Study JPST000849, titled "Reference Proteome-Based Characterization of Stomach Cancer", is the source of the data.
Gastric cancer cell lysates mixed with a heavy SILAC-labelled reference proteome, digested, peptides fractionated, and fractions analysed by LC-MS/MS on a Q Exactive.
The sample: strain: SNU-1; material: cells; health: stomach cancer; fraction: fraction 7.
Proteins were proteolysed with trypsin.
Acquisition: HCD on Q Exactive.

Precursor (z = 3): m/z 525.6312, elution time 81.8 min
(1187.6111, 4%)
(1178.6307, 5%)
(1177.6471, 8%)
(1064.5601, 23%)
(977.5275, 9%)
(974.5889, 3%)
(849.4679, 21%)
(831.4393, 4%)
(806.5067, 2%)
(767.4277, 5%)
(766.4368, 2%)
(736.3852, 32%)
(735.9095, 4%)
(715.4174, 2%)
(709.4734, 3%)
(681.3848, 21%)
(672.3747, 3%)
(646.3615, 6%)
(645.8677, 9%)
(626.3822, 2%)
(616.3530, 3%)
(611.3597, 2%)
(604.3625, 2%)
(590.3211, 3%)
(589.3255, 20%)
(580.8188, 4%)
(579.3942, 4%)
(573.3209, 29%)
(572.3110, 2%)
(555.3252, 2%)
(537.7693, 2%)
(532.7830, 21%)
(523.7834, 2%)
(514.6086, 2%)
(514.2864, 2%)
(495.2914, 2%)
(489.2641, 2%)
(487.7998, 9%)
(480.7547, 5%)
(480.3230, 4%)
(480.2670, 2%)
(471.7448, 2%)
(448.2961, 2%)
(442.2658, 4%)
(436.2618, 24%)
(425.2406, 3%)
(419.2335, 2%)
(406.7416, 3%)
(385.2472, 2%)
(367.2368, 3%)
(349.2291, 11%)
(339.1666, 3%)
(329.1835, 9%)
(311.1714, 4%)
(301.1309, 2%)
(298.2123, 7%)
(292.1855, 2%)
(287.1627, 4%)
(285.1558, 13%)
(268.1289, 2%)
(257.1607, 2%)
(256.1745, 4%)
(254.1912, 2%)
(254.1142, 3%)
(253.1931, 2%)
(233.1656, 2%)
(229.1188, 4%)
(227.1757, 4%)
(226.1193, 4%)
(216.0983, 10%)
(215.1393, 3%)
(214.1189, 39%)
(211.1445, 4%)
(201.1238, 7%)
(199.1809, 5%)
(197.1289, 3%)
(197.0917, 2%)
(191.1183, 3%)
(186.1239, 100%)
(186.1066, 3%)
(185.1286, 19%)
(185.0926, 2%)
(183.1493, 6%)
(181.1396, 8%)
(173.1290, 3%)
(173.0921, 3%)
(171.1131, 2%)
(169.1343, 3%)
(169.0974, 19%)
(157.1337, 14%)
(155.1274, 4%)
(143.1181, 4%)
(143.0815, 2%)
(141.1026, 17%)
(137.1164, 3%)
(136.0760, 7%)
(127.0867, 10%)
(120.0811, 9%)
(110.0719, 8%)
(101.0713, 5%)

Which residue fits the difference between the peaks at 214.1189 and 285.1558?
Delta = 71.0369; match: alanine (A) (residue mass 71.0371).

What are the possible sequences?
NVALLSQLYHSPAR[+6.0201] (confidence 99%)

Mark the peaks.
101.0713 imm. Q
110.0719 imm. H
136.0760 imm. Y
141.1026 internal PA-CO
143.1181 internal VA-CO
157.1337 internal AL-CO
169.0974 internal PA
171.1131 internal VA
173.1290 internal LS-CO
181.1396 y1+
185.0926 internal SP
185.1286 internal AL
186.1239 a2+
197.0917 b2-NH3+
199.1809 internal LL-CO
201.1238 internal LS
214.1189 b2+
216.0983 internal SQ
227.1757 internal LL
257.1607 a3+
268.1289 b3-NH3+
285.1558 b3+
287.1627 y5++
298.2123 internal ALL
301.1309 internal YH
311.1714 internal LSQ-H2O
329.1835 internal LSQ
349.2291 y3+
385.2472 internal ALLS
419.2335 y4-NH3+
425.2406 y7++
436.2618 y4+
442.2658 internal LLSQ
480.2670 y8-H2O++
480.7547 y8-NH3++
489.2641 y8++
523.7834 y9-H2O++
532.7830 y9++
573.3209 y5+
589.3255 y10++
645.8677 y11++
672.3747 y12-H2O++
681.3848 y12++
736.3852 y6+
849.4679 y7+
977.5275 y8+
1064.5601 y9+
1177.6471 y10+

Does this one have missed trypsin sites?
It has none.

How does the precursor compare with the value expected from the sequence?
The m/z should be 525.6297 in theory, so the error is +2.9 ppm.

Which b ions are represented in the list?
b2 and b3.

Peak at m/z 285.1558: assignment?
The signal at m/z 285.1558 is annotated b3+: the first 3 residues (NVA), charge 1+.